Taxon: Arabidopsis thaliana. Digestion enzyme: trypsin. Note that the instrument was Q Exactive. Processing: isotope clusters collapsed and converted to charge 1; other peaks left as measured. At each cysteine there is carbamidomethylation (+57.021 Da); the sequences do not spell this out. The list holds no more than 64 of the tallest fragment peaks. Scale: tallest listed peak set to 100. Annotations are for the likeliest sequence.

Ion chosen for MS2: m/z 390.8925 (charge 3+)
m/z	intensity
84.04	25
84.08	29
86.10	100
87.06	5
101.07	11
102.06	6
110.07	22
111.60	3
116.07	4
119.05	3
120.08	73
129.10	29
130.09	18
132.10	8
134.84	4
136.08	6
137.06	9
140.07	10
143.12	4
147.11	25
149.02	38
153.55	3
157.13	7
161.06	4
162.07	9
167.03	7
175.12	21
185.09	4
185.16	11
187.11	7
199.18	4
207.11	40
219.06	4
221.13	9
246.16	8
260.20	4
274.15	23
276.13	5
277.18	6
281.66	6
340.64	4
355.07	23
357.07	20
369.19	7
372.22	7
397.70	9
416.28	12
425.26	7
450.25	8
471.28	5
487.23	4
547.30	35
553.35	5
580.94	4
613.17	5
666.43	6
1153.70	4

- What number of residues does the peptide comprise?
  10 residues.

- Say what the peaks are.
  immonium L/I 86.10
immonium F 120.08
immonium K-NH3 84.08
y1-H2O 129.10
immonium Q-NH3 84.04
y1 147.11
immonium H 110.07
y1-NH3 130.09
y4 416.28
a1 101.07
b7-H2O^2 397.70
b6-H2O^2 369.19
y5^2 277.18
y6 666.43
y5 553.35
y8^2 471.28
b4-H2O 487.23
y2 260.20

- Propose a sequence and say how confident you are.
  #1 QTFQLHGVLK: secure

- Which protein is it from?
  Assimilatory sulfite reductase (ferredoxin), chloroplastic (SIR, Q9LZ66), residues 168 to 177 (not unique: other genes encoding it, 1).

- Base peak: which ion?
  For m/z 86.10, the assignment is immonium L/I: the immonium ion of leucine or isoleucine.

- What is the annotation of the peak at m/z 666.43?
  Identity of m/z 666.43: y6 - the last 6 residues (LHGVLK), charge 1+.